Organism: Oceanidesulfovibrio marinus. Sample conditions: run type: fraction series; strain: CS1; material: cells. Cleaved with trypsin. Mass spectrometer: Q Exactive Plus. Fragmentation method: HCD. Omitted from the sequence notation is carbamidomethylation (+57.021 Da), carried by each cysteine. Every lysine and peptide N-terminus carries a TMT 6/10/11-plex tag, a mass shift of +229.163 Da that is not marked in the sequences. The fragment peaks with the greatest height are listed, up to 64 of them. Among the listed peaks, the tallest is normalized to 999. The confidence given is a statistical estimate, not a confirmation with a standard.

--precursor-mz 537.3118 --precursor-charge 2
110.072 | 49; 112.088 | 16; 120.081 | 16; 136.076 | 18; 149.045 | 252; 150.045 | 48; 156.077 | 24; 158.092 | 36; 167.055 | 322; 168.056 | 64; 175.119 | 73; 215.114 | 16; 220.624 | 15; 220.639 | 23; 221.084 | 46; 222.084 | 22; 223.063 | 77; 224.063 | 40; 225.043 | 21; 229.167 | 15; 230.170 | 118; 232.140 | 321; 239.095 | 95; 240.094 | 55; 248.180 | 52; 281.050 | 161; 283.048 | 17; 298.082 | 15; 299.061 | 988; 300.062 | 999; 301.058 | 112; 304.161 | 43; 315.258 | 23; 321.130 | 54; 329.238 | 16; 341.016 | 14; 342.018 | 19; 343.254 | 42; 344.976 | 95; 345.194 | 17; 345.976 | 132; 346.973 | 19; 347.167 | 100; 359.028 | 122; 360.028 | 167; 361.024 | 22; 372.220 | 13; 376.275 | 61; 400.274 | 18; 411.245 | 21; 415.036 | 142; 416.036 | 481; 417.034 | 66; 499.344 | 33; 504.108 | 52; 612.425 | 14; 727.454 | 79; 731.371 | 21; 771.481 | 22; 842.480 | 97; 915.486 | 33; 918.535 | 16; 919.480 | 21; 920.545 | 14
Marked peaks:
175.119,y1 +R
232.140,y2 +G
347.167,y3 +D
731.371,y7
343.254,b1 +L
400.274,b2 +G
499.344,b3 +V
612.425,b4 +L
727.454,b5 +D
842.480,b6 +D
158.092,y1-NH3
215.114,y2-NH3
315.258,a1
112.088,Imm-R-NH3
230.170,tag ion
Suggested sequence: LGVLDDGR (prob. 90%)
Modified residues: only the fixed ones
Calculated mass: 1072.6080 Da
Precursor error: +1.0 ppm
Intensity explained: 16%
Cleavages seen: 7 of 7
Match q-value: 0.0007
Order taken from the database: none